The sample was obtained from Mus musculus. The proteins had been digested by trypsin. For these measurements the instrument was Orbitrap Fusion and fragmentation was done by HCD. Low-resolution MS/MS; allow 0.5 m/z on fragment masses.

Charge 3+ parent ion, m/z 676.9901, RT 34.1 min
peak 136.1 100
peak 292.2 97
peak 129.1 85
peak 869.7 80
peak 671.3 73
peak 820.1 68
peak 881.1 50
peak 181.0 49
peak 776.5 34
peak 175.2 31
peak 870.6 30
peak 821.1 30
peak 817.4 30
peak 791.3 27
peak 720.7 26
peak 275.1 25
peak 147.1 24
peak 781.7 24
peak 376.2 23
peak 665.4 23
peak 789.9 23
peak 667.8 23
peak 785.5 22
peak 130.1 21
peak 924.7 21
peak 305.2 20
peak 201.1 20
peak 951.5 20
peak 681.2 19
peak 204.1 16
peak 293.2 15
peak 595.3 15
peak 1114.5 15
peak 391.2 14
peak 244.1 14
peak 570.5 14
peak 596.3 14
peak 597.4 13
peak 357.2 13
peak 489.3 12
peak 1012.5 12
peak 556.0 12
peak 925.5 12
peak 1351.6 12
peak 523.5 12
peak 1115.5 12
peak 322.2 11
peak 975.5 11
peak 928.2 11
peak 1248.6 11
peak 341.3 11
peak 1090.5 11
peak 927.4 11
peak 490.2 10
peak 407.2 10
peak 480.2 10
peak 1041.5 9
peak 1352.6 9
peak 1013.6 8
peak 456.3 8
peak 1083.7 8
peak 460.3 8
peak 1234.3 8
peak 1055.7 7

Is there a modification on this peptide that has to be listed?
No modifications to list.

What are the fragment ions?
ion	m/z
y_1-H2O	129.1
immonium Y	136.1
y_1	147.1
y_2	204.1
b_2-NH3	275.1
b_2	292.2
y_3	305.2
y_4	376.2
b_3	391.2
b_4-H2O	460.3
y_5	489.3
prec-H2O+++	671.3
y_15++	776.5
y_16++	820.1
y_17++	869.7
y_9	975.5
y_10	1090.5
y_12	1248.6
y_13	1351.6
y_13 iso1	1352.6

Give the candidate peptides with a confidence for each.
YQVSSLCGTDNEDKIATGK
Chance of being right: 0.99

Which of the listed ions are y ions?
y1, y2, y3, y4, y5, y9, y10, y12, y13, y15, y16 and y17.

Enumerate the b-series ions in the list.
b2 and b3.